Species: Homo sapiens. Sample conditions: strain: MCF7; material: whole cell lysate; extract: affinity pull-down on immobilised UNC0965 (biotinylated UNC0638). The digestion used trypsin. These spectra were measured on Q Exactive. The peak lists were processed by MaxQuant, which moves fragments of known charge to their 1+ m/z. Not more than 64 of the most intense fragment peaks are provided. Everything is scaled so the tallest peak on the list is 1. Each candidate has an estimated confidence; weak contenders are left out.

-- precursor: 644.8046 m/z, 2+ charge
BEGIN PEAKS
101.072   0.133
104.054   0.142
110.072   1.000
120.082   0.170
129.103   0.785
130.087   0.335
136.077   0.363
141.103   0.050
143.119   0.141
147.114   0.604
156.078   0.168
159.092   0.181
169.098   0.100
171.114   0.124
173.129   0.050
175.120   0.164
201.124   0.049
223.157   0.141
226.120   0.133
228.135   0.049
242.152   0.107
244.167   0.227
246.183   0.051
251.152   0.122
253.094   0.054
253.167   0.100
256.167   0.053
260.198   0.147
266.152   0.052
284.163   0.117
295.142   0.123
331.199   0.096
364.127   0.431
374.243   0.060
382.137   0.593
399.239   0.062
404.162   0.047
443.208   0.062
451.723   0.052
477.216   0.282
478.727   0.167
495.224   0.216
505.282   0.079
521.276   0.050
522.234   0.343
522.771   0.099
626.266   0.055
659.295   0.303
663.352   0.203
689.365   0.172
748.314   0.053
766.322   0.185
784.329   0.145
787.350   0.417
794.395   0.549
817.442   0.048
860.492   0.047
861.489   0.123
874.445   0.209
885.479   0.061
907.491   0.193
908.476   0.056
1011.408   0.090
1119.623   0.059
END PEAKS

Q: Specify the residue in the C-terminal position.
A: K, lysine.

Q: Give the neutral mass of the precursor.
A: Mass (neutral) 1287.595 Da, computed as (m/z − 1.00728) × 2.

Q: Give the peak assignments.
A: immonium M at 104.05, immonium H at 110.07, y_1-H2O at 129.10, y_1-NH3 at 130.09, y_1 at 147.11, internal-HL-CO at 223.16, internal-NI at 228.14, internal-HL at 251.15, internal-DH at 253.09, y_2 at 260.20, b_3-H2O at 364.13, y_3 at 374.24, b_3 at 382.14, internal-SAMN at 404.16, b_4-H2O at 477.22, b_4 at 495.22, y_4 at 505.28, y_9^2+ at 522.77, b_5 at 626.27, y_6 at 663.35, b_7-H2O at 766.32, b_7 at 784.33, y_7 at 794.40, y_8 at 907.49, b_9-H2O at 1011.41

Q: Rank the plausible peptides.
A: EDHLMSAMNIK
ID confidence: near certain
Not ruled out: none found